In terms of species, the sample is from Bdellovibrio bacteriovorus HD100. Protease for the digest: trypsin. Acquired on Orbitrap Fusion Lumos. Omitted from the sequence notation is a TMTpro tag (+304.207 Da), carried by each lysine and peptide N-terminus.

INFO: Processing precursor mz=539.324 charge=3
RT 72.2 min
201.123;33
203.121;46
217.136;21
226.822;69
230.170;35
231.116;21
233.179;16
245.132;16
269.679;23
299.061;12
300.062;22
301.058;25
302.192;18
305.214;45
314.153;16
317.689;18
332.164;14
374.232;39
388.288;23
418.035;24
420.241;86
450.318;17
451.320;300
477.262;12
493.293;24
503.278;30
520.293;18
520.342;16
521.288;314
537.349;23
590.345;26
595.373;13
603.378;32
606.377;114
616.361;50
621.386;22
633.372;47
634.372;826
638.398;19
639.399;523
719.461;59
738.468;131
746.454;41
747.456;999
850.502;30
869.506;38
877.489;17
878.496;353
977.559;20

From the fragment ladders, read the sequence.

Precursor: m/z 539.324; charge: 3+; neutral mass: 1614.950 Da.

The y-ion series, read from the C-terminus, with a start of 19.018 (water plus a proton):
y1 451.320: +432.302 = K(+304.21)
y3 639.399: +188.079 = perhaps G + M, or S + T (order unknown)
y4 738.468: +99.069 = V
y5 869.506: +131.038 = M
From the final y ion to the full peptide (MH+): 746.45 = residues left unassigned

Starting from a proton (1.007), the b series reads from the N-terminus:
b1 420.241: +419.234 = D with the terminal +304.21
b2 521.288: +101.047 = T
b3 634.372: +113.084 = L/I
b4 747.456: +113.084 = L/I
b5 878.496: +131.040 = M
b6 977.559: +99.063 = V
Last b ion to whole peptide (MH+, less water): 620.39 = residues left unassigned

These singly charged ions give only part of the sequence: DTLLMV{188.079}K. L is written for L/I.

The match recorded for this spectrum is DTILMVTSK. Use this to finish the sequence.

Gap 188.079 -> TS (188.080)
Total: 1614.951 Da calculated, 1614.950 Da from the precursor.

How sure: 99%
Explained peaks: 201.123 -> internal VT; 203.121 -> internal MV-CO; 217.136 -> internal LM-CO; 231.116 -> internal MV; 245.132 -> internal LM; 269.679 -> y(2)^2; 305.214 -> intact tag; 314.153 -> internal MVT-H2O; 332.164 -> internal MVT; 420.241 -> b(1); 451.320 -> y(1); 493.293 -> a(2); 503.278 -> b(2)-H2O; 520.342 -> y(2)-H2O; 521.288 -> b(2); 606.377 -> a(3); 616.361 -> b(3)-H2O; 621.386 -> y(3)-H2O; 634.372 -> b(3); 639.399 -> y(3); 719.461 -> a(4); 738.468 -> y(4); 747.456 -> b(4); 850.502 -> a(5); 869.506 -> y(5); 878.496 -> b(5); 977.559 -> b(6)